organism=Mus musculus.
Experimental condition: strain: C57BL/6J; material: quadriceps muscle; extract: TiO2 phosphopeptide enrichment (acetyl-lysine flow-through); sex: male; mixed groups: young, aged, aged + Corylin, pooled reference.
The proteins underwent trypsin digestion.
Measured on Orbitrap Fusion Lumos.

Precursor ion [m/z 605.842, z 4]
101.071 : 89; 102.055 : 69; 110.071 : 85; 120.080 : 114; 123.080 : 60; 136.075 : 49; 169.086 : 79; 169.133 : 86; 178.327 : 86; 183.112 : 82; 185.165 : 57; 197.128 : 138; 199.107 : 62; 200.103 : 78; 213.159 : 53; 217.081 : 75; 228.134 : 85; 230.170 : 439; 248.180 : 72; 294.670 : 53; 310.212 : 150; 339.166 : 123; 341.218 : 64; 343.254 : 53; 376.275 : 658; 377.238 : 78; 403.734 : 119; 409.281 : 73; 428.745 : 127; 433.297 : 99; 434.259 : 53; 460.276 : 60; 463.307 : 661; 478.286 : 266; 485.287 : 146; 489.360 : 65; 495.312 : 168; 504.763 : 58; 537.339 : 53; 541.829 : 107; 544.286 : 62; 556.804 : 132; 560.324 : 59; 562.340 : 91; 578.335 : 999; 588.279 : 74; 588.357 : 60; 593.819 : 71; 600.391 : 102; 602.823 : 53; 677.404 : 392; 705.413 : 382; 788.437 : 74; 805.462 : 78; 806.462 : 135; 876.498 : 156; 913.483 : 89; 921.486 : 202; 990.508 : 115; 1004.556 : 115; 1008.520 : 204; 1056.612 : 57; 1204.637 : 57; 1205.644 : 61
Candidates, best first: {"(tmt)-FTQVTDSPVLVQAQVN(deam)SK(tmt)": 0.99}
PTMs: a TMT 6/10/11-plex tag on the N-terminus, deamidation on N16 and a TMT 6/10/11-plex tag on K18
Chemical formula: C102[13C]8H180N24[15N]2O34
Matched intensity: 70%
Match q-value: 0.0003
Protein match: Nebulin (Neb, A0A571BF58)
Residues: 497-514
Protein's organism: Mus musculus
Observed mass: 2419.339 Da
Matched peaks: 376.275: y1 | 463.307: y2 | 578.335: y3 | 677.404: y4 | 805.462: y5 | 876.498: y6 | 1004.556: y7 | 377.238: b1 | 478.286: b2 | 705.413: b4 | 806.462: b5 | 921.486: b6 | 1008.520: b7 | 1204.637: b9 | 560.324: y3-18 | 460.276: b2-18 | 990.508: b7-18 | 169.133: int(PV-28) | 185.165: int(VL-28) | 197.128: int(PV) | 200.103: int(QA) | 213.159: int(VL) | 217.081: int(TD) | 228.134: int(QV) | 310.212: int(PVL) | 341.218: int(LVQ) | 409.281: int(PVLV) | 537.339: int(PVLVQ) | 101.071: immonium Q | 120.080: immonium F | 230.170: tag ion | 1205.644: b9 isotope